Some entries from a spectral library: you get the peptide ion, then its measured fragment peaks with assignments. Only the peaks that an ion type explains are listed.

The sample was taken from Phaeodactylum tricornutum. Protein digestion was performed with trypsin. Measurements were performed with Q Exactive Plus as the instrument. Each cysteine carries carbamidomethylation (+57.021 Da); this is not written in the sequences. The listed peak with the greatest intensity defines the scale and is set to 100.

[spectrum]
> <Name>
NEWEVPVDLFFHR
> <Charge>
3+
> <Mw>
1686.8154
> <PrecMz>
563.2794
mz[120.081] = 35 Imm-F;
mz[159.091] = 60 Imm-W;
mz[169.133] = 57 int(VP-CO);
mz[175.118] = 39 y1;
mz[197.127] = 23 int(VP);
mz[201.122] = 22 int(EV-CO);
mz[216.098] = 64 a2;
mz[226.081] = 24 b2-H2O;
mz[229.117] = 7 int(EV);
mz[244.091] = 31 b2;
mz[285.134] = 3 int(FH);
mz[288.133] = 19 int(EW-CO);
mz[295.150] = 3 y2-NH3;
mz[298.117] = 13 int(EW-H2O);
mz[316.128] = 55 int(EW);
mz[413.143] = 3 b3-NH3;
mz[415.196] = 6 int(WEV);
mz[425.238] = 8 int(EVPV);
mz[430.173] = 11 b3;
mz[459.245] = 41 y3;
mz[506.771] = 3 y8-H2O++;
mz[515.775] = 49 y8++;
mz[559.213] = 15 b4;
mz[606.311] = 53 y4;
mz[658.279] = 7 b5;
mz[719.395] = 50 y5;
mz[817.397] = 7 y6-NH3;
mz[834.422] = 88 y6;
mz[933.489] = 29 y7;
mz[1030.543] = 100 y8;
mz[1129.620] = 10 y9
How sure: 99%

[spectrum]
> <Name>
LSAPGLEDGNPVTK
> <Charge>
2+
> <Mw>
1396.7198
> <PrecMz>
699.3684
mz[102.055] = 24 Imm-E;
mz[129.102] = 100 y1-H2O;
mz[130.086] = 29 y1-NH3;
mz[147.112] = 41 y1;
mz[173.128] = 13 a2;
mz[183.112] = 46 b2-H2O;
mz[201.123] = 27 b2;
mz[226.119] = 20 int(APG);
mz[248.160] = 21 y2;
mz[254.148] = 25 b3-H2O;
mz[268.165] = 18 int(PGL);
mz[444.280] = 23 y4;
mz[563.789] = 78 y11++;
mz[615.348] = 19 y6;
mz[730.371] = 21 y7;
mz[859.410] = 27 y8;
mz[1029.526] = 29 y10;
mz[1126.569] = 24 y11
How sure: 99%